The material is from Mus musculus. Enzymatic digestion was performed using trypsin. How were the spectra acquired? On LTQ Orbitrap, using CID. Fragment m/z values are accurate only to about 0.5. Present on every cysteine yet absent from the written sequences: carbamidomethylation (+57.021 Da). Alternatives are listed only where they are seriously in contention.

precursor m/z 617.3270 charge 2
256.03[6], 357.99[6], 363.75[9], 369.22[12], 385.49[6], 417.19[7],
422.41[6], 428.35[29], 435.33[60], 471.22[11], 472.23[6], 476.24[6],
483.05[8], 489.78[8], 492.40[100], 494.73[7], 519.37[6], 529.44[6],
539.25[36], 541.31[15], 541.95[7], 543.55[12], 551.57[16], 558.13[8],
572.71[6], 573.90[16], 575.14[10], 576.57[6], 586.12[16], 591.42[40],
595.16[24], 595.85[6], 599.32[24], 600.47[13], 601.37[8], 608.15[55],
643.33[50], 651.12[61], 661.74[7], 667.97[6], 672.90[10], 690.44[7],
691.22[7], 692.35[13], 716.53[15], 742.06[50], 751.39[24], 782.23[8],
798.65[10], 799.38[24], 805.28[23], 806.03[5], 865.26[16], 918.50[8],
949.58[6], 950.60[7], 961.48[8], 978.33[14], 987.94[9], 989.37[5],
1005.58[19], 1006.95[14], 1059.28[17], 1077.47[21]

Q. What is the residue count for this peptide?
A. It contains 10 residues.

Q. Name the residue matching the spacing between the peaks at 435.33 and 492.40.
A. The gap amounts to 57.07; the matching residue is glycine (G) at residue mass 57.02.

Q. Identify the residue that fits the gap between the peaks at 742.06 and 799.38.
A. The spacing of 57.32 matches glycine (G), whose residue mass is 57.02.

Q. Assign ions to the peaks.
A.
  435.33 y3+ +PYR
  492.40 y4+ +G
  591.42 y5+ +V
  751.39 y6+ +C
  865.26 y7+ +N
  978.33 y8+ +L
  489.78 y8++
  1077.47 y9+ +V
  539.25 y9++
  256.03 b2+ +(+43.01)-LV
  369.22 b3+ +L
  643.33 b5+ +NC
  742.06 b6+ +V
  799.38 b7+ +G
  417.19 y3-H2O+
  961.48 y8-NH3+
  782.23 b7-NH3+
  608.15 p-H2O++

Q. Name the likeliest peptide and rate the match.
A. (+43.01)-LVLNCVGPYR
Confidence: 0.90
Not ruled out: none in contention

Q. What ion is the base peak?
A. Peak m/z 492.40 -> y4+: the last 4 residues (GPYR), charge 1+.

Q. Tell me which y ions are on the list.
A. y3, y4, y5, y6, y7, y8 and y9.